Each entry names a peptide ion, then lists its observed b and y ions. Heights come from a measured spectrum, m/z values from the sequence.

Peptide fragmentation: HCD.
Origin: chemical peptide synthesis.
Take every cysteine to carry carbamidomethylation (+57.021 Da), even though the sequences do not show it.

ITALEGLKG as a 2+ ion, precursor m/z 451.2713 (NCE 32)
	<p m="204.134" h="360"/> "y2"
	<p m="215.139" h="430"/> "b2"
	<p m="286.176" h="90"/> "b3"
	<p m="308.687" h="10"/> "y6^2"
	<p m="317.218" h="80"/> "y3"
	<p m="374.240" h="340"/> "y4"
	<p m="503.282" h="290"/> "y5"
	<p m="585.324" h="70"/> "b6"
	<p m="616.366" h="320"/> "y6"
	<p m="687.404" h="999"/> "y7"
	<p m="788.451" h="929"/> "y8"

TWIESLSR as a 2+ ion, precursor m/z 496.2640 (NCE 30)
	<p m="175.119" h="30"/> "y1"
	<p m="262.151" h="20"/> "y2"
	<p m="288.134" h="450"/> "b2"
	<p m="375.235" h="20"/> "y3"
	<p m="401.218" h="20"/> "b3"
	<p m="462.267" h="170"/> "y4"
	<p m="591.310" h="430"/> "y5"
	<p m="704.394" h="999"/> "y6"
	<p m="890.473" h="30"/> "y7"

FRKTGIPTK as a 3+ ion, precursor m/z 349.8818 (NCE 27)
	<p m="147.113" h="230"/> "y1"
	<p m="173.110" h="260"/> "y3^2"
	<p m="216.640" h="20"/> "b3^2"
	<p m="248.160" h="260"/> "y2"
	<p m="267.163" h="60"/> "b4^2"
	<p m="295.674" h="40"/> "b5^2"
	<p m="304.177" h="40"/> "b2"
	<p m="308.687" h="10"/> "y6^2"
	<p m="345.213" h="999"/> "y3"
	<p m="352.216" h="280"/> "b6^2"
	<p m="400.742" h="60"/> "b7^2"
	<p m="432.272" h="150"/> "b3"
	<p m="450.785" h="30"/> "y8^2"
	<p m="451.266" h="80"/> "b8^2"
	<p m="458.297" h="30"/> "y4"
	<p m="515.319" h="110"/> "y5"
	<p m="533.319" h="50"/> "b4"
	<p m="590.341" h="190"/> "b5"
	<p m="616.366" h="10"/> "y6"
	<p m="703.425" h="220"/> "b6"